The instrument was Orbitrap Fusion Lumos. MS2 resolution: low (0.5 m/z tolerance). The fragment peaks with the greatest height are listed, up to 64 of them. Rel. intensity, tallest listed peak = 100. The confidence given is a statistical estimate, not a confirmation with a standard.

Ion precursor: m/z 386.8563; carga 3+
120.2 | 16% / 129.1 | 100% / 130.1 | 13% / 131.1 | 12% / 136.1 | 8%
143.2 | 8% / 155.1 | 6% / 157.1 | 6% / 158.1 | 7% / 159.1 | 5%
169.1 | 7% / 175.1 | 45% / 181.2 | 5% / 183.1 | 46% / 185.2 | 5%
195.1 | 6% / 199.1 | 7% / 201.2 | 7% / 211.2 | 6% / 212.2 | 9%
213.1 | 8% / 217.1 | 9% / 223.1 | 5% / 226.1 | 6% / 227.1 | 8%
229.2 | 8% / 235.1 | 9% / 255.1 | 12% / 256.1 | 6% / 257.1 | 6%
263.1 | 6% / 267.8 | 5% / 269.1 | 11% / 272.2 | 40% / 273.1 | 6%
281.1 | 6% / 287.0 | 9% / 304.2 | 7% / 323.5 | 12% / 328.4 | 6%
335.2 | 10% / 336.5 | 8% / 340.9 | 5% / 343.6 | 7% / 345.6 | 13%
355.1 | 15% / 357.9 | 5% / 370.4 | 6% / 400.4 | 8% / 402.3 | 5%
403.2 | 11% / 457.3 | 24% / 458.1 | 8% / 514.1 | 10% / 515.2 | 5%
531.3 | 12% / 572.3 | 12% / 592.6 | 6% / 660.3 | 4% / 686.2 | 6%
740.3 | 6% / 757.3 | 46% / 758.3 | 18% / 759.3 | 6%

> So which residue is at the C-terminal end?
Residue: arginine (R).

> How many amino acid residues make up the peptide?
10 amino acid residues.

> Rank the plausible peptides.
1) (-18.01)-EVFDNDGKPR - near certain

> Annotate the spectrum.
120.2: immonium F; 157.1: y1-H2O; 158.1: y1-NH3; 175.1: y1; 183.1: a2; 211.2: b2; 229.2: y4²⁺; 255.1: y2-NH3; 272.2: y2; 287.0: y5²⁺; 400.4: y3; 457.3: y4; 458.1: y4 M+1; 572.3: y5; 686.2: y6

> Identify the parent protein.
Protein phosphatase 3 catalytic subunit alpha (Ppp3ca, P63328), residues 33 to 42.